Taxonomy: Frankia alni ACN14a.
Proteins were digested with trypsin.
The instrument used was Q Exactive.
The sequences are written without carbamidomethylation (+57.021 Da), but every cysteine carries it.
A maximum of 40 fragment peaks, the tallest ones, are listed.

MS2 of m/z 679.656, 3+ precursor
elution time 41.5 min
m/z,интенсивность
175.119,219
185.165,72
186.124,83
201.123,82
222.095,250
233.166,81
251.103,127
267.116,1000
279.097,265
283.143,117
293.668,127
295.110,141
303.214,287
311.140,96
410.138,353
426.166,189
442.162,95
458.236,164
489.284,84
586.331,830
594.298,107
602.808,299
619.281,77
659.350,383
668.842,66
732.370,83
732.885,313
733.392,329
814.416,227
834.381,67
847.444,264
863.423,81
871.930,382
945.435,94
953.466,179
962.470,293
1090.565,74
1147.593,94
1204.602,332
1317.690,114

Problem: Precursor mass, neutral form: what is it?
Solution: 2035.946 Da = 3 × (m/z − 1.00728).

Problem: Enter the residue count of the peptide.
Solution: Number of residues: 17.

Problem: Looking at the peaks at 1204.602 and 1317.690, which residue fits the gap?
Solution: Gap of 113.088 observed, consistent with residue mass 113.084 for leucine or isoleucine (L/I).

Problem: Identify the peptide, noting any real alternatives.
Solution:
- MYDYFLGGKDNFPADRK (99%)

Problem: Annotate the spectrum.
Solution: 186.124 internal-GK; 251.103 internal-YD-CO; 267.116 a2; 279.097 internal-YD; 283.143 internal-YF-CO; 293.668 y5 2+; 295.110 b2; 303.214 y2; 311.140 internal-YF; 410.138 b3; 426.166 internal-DYF; 442.162 internal-YDY; 489.284 y4; 586.331 y5; 594.298 y11-NH3 2+; 602.808 y11 2+; 659.350 y12 2+; 732.885 y13 2+; 733.392 y6; 814.416 y14 2+; 847.444 y7; 863.423 y15-NH3 2+; 871.930 y15 2+; 945.435 y8-NH3; 953.466 y16 2+; 962.470 y8; 1090.565 y9; 1147.593 y10; 1204.602 y11; 1317.690 y12

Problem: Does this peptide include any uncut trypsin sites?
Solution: 2 missed, following K9 and R16.

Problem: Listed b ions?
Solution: b2 and b3.